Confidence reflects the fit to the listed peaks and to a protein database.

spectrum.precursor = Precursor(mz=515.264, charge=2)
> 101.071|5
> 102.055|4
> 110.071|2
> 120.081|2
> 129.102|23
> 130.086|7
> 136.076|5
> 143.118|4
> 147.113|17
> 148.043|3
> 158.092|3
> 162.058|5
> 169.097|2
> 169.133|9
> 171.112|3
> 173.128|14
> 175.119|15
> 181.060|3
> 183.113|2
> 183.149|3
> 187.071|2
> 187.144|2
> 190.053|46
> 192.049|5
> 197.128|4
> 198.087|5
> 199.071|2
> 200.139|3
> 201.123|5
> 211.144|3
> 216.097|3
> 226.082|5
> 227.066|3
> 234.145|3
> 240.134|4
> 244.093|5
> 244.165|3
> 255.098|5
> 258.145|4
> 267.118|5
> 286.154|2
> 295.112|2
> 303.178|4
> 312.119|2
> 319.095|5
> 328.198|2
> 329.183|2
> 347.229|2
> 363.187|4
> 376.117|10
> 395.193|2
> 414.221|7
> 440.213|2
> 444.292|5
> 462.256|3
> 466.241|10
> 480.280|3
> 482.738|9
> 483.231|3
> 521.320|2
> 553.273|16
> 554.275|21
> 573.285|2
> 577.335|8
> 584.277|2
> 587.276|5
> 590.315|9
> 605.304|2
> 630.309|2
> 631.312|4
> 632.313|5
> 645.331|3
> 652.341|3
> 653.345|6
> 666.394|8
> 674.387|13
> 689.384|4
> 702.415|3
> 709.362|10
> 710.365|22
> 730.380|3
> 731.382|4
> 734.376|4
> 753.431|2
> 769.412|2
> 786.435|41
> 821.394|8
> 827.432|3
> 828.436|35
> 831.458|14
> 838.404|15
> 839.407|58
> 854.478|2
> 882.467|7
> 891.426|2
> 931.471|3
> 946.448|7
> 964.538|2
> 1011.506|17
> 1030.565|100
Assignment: QDPVQDSLK (90%)
PTMs: none; Matched intensity: 17%; Cleavages seen: 6 of 8; Precursor neutral mass: 1028.513 Da; Stretches of unproven order: Q1-D2, S7-L8
Annotation:
m/z 786.435: y7
m/z 129.102: y1-18
m/z 147.113: y1
m/z 590.315: y5
m/z 130.086: y1-17
m/z 244.093: b2
m/z 226.082: b2-18
m/z 101.071: a1
m/z 689.384: y6
m/z 216.097: a2
m/z 227.066: b2-17
m/z 462.256: y4
m/z 573.285: y5-17
m/z 769.412: y7-17
m/z 440.213: b4
m/z 347.229: y3

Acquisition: Taxonomy: Nicotiana benthamiana. Sample details: material: leaf nuclear fractions and isolated Cajal bodies; extract: fluorescence-activated sorted nuclei and particles, crosslink reversed; method: label-free, Orbitrap Exploris 480, top20 HCD; pooled peak list. The digest was prepared with trypsin. These are deconvoluted peaks, so an ion of higher charge, the precursor included, can appear at its 1+ m/z.